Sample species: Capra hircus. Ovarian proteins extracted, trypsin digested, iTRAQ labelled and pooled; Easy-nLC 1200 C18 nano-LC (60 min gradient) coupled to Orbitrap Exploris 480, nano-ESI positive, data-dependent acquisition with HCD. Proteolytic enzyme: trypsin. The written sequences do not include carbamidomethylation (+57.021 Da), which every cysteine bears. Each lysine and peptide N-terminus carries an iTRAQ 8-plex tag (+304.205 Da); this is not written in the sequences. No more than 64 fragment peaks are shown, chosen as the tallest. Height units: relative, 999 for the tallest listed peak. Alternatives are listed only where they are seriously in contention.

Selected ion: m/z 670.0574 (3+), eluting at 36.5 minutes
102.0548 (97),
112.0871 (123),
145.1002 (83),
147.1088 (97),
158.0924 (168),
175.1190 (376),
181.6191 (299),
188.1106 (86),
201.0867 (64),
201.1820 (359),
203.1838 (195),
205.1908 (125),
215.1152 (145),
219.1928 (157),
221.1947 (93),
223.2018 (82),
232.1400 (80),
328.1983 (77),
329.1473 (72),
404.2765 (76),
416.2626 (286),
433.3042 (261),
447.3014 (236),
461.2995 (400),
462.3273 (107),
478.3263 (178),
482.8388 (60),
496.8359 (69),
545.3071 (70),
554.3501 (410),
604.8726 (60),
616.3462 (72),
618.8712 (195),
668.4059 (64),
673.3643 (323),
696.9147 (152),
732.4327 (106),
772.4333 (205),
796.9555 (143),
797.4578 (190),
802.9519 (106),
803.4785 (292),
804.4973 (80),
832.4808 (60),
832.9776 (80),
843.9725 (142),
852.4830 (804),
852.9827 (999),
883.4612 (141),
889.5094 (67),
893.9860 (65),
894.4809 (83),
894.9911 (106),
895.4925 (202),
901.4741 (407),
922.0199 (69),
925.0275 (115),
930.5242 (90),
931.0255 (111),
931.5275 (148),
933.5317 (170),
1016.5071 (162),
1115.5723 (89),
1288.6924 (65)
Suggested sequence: unassigned